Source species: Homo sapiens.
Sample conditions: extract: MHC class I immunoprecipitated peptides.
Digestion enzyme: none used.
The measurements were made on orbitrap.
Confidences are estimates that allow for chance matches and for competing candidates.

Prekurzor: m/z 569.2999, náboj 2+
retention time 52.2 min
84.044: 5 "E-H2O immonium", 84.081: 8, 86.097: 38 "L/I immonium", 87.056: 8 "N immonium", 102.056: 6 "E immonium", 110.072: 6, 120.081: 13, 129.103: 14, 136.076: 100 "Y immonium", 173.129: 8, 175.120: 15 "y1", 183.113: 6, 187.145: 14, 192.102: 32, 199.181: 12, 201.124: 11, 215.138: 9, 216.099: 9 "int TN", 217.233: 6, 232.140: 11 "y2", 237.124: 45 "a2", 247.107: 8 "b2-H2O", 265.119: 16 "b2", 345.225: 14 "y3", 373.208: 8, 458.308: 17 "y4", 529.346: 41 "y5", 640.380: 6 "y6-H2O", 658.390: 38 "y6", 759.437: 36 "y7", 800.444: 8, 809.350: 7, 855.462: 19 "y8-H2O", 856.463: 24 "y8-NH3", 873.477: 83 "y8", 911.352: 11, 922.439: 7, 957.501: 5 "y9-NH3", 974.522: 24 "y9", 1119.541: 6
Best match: YTNTEALLGR
Reliability: confident
Formula: C49H80N14O17
Error: +2.3 ppm
Taxon: Homo sapiens
Observed mass: 1136.585 Da